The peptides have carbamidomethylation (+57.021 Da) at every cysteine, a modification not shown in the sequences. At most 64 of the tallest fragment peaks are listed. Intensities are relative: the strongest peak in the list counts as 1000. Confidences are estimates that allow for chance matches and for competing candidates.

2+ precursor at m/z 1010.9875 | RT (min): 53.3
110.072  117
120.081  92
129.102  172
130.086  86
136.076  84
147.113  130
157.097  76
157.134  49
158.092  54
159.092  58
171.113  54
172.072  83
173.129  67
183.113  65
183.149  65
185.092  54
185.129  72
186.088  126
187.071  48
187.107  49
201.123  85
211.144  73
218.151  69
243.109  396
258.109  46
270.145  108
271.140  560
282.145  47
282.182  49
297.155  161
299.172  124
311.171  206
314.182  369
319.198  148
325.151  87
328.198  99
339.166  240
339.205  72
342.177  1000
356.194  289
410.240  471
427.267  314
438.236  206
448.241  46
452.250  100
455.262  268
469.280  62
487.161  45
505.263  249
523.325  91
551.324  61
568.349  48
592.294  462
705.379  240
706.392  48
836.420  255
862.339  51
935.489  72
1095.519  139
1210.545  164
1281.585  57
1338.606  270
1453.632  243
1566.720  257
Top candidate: VGNAILDGADCVMLSGETAK [secure, 99%]
Theoretical neutral mass: 2019.9605 Da
Explained intensity: 73%
Bonds covered: 18 of 19
Organism: Saccharomyces cerevisiae
Neutral mass: 2019.960 Da
Annotated peaks:
129.102 → a2
130.086 → y1-NH3
147.113 → y1
157.097 → b2
157.134 → int. AI-CO
158.092 → int. NA-CO
172.072 → int. GN
185.129 → int. AI
186.088 → int. NA
187.071 → int. AD
201.123 → y2-NH3
218.151 → y2
243.109 → int. GNA
271.140 → b3
299.172 → int. NAI
314.182 → a4
319.198 → y3
325.151 → b4-NH3
342.177 → b4
356.194 → int. GNAI
427.267 → a5
438.236 → b5-NH3
448.241 → y4
455.262 → b5
505.263 → y5
551.324 → b6-NH3
568.349 → b6
592.294 → y6
705.379 → y7
836.420 → y8
935.489 → y9
1095.519 → y10
1210.545 → y11
1281.585 → y12
1338.606 → y13
1453.632 → y14
1566.720 → y15

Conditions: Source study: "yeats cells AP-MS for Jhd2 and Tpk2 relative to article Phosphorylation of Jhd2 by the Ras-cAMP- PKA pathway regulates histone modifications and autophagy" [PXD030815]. The sample was prepared from Saccharomyces cerevisiae. Digestion enzyme: trypsin. Spectra from Q Exactive HF, fragmentation method HCD.